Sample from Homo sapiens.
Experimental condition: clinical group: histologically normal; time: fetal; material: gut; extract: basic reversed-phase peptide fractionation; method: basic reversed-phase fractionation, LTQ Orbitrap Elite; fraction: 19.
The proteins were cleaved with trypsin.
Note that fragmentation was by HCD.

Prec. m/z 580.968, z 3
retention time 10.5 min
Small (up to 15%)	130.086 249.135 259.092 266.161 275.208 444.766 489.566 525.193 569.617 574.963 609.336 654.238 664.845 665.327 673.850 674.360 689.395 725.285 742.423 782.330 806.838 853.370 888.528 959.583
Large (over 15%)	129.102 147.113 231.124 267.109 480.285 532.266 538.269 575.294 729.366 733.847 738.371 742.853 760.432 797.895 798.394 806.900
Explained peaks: 147.113 is y_1 +K, 275.208 is y_2 +K, 689.395 is y_5 +ERE, 760.432 is y_6 +A, 888.528 is y_7 +K, 444.766 is y_7++, 480.285 is y_8++ +A, 673.850 is y_11++ +EEE, 738.371 is y_12++ +E, 806.900 is y_13++ +H, 538.269 is y_13+++, 266.161 is b_2 +KH, 782.330 is b_6, 853.370 is b_7 +A, 733.847 is b_12++, 797.895 is b_13++ +K, 129.102 is y_1-H2O, 130.086 is y_1-NH3, 742.423 is y_6-H2O, 664.845 is y_11-H2O++, 729.366 is y_12-H2O++, 798.394 is y_13-NH3++, 249.135 is b_2-NH3, 574.963 is p-H2O+++, 575.294 is p-NH3+++, 259.092 is EE internal, 267.109 is HE internal, 525.193 is HEEE internal
Leading candidate: KHEEEEAKAEREKK
Match probability: 99%
Other possibilities: none close
PTMs: none
Molecular formula: C72H121N23O27
Cleavages seen: 9 of 13